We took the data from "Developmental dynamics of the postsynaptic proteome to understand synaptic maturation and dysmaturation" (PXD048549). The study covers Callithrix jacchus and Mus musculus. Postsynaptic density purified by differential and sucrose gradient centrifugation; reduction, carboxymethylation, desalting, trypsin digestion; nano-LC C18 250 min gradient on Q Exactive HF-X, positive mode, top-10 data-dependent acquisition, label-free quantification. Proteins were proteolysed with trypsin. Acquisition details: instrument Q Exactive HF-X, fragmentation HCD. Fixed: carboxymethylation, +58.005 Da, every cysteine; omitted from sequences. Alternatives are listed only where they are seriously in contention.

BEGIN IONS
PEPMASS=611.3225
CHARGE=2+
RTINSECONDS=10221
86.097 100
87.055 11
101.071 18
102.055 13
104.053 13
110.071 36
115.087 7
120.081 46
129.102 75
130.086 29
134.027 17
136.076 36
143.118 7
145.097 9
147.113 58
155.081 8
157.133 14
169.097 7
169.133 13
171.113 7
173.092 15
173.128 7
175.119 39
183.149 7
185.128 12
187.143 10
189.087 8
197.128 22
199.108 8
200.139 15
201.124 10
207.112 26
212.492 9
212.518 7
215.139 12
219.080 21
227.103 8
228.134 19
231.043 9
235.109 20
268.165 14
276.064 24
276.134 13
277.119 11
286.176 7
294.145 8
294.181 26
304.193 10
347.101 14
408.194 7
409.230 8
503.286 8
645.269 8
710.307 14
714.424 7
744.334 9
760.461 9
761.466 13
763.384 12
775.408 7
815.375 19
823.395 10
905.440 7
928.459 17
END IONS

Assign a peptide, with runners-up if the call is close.
SEGPHHVALFK, 99%

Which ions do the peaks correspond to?
86.097 [immonium L/I] | 129.102 [y1-H2O] | 147.113 [y1] | 120.081 [immonium F] | 110.071 [immonium H] | 130.086 [y1-NH3] | 294.181 [y2] | 815.375 [b8] | 928.459 [b9] | 102.055 [immonium E] | 744.334 [b7] | 503.286 [y9^2] | 189.087 [a2] | 645.269 [b6] | 714.424 [y6] | 408.194 [b8^2]

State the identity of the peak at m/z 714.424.
m/z 714.424, ion y6, the last 6 residues (HVALFK), charge 1+.

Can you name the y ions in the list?
y1, y2, y6 and y9.

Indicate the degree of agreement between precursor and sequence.
By calculation the m/z is 611.3224, which means an error of +0.2 ppm.

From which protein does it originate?
Dynamin-like GTPase OPA1, mitochondrial (Opa1, P58281, Mus musculus), residues 332 to 342; number of other genes with the same peptide: 2.